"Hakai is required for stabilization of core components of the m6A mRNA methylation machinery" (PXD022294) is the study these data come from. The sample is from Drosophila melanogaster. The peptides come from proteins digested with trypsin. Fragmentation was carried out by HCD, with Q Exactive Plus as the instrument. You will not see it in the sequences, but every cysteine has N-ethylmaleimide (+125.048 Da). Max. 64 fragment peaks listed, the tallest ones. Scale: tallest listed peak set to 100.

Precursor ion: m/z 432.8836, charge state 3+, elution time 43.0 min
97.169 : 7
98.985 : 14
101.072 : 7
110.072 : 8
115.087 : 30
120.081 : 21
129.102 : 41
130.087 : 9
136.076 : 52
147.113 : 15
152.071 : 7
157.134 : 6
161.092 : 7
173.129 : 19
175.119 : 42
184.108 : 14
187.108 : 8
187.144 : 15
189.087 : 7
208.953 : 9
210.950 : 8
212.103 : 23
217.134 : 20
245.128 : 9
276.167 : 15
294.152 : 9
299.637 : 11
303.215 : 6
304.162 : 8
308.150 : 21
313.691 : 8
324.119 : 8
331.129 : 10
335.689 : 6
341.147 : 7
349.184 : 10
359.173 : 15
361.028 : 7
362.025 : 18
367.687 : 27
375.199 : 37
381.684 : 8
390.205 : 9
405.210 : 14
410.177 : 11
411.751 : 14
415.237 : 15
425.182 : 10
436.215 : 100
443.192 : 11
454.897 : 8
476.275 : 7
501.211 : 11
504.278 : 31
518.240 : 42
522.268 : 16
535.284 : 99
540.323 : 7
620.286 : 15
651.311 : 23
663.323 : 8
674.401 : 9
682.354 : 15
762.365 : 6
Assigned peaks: 101.072 [imm(Q)], 120.081 [imm(F)], 175.119 [y1], 299.637 [b5-NH3 2+], 308.150 [b5 2+], 349.184 [y3], 359.173 [internal NPF], 381.684 [b6 2+], 390.205 [y7 2+], 436.215 [y4], 501.211 [b4-NH3], 518.240 [b4], 535.284 [y5], 682.354 [y6], 762.365 [b6]
Putative IDs:
1) M(ox)KQNPFVSSSR, probability 99%
Modifications: oxidation on M1
Monoisotopic mass: 1295.6292 Da
Mass error: -0.2 ppm
Bonds covered: 6 of 10
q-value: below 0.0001
Protein: GEO07453p1 (RpL26, Q9VVU2)
Residues: 1-11
Taxon: Drosophila melanogaster
Residues the ladder does not order: M1-N4